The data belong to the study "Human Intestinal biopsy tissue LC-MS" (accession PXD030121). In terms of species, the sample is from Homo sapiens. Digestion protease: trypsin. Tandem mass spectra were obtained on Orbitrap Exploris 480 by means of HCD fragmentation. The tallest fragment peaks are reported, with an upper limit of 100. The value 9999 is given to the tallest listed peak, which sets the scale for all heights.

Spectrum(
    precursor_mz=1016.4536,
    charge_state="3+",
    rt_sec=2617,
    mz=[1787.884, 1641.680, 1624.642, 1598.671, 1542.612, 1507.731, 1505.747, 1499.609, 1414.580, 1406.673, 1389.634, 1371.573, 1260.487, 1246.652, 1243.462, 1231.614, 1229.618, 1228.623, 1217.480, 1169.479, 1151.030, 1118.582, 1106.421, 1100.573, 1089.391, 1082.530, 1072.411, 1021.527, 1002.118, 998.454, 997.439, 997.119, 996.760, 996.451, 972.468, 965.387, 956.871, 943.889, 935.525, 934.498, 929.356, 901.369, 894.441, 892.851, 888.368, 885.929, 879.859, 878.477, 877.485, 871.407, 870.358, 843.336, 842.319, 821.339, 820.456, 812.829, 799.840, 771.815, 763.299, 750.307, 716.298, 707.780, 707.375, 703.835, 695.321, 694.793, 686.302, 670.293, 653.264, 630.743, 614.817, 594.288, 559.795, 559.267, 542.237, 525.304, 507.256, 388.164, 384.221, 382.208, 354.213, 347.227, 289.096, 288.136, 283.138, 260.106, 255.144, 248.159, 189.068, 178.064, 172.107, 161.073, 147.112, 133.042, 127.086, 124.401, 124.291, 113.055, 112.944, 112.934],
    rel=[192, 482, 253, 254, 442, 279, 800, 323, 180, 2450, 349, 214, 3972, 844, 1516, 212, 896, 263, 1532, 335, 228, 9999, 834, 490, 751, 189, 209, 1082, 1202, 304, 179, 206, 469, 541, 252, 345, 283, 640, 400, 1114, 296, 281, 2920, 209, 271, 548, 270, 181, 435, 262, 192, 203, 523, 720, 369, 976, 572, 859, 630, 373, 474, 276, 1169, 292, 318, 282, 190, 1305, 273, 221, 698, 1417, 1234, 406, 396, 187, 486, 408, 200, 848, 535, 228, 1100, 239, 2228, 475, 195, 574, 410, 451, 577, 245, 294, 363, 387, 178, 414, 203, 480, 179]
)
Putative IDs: {"GMVC(cam)QEHSC(cam)K(carb)PGQVC(cam)QPSGGILSC(cam)VTK": 0.90}
PTMs: carbamidomethylation on C4, carbamidomethylation on C9, carbamylation on K10, carbamidomethylation on C15 and carbamidomethylation on C24
Calculated mass: 3046.3551 Da
Precursor mass error: -5.3 ppm
Bonds covered: 21 of 26
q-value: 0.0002
Protein match: IgGFc-binding protein (FCGBP, Q9Y6R7)
Residues: 1616-1642
Measured neutral mass: 3046.339 Da
Ion assignments: 133.042 -> imm. C(cam) | 147.112 -> y1 | 161.073 -> a2 | 189.068 -> b2 | 248.159 -> y2 | 260.106 -> int(VC(cam)) | 283.138 -> int(PGQ) | 288.136 -> b3 | 289.096 -> int(C(cam)Q) | 347.227 -> y3 | 382.208 -> int(PGQV) | 388.164 -> int(VC(cam)Q) | 507.256 -> y4 | 525.304 -> int(PSGGIL) | 542.237 -> int(PGQVC(cam)) | 559.795 -> y11(2+) | 594.288 -> y5 | 614.817 -> y12-H2O(2+) | 630.743 -> b10(2+) | 670.293 -> int(PGQVC(cam)Q) | 695.321 -> y13-NH3(2+) | 703.835 -> y13(2+) | 707.375 -> y6 | 707.780 -> b12(2+) | 763.299 -> b13-NH3(2+) | 771.815 -> b13(2+) | 812.829 -> b14-NH3(2+) | 820.456 -> y7 | 821.339 -> b14(2+) | 842.319 -> b7 | 877.485 -> y8 | 885.929 -> y17-NH3(2+) | 892.851 -> b15-NH3(2+) | 894.441 -> y17(2+) | 901.369 -> b15(2+) | 929.356 -> b8 | 934.498 -> y9 | 956.871 -> b16-NH3(2+) | 965.387 -> b16(2+) | 1021.527 -> y10 | 1089.391 -> b9 | 1100.573 -> y11-H2O | 1118.582 -> y11 | 1228.623 -> y12-H2O | 1229.618 -> y12-NH3 | 1243.462 -> b10-NH3 | 1246.652 -> y12 | 1260.487 -> b10 | 1389.634 -> y13-NH3 | 1406.673 -> y13 | 1414.580 -> b12 | 1505.747 -> y14 | 1542.612 -> b13 | 1624.642 -> b14-NH3 | 1641.680 -> b14 | 1787.884 -> y17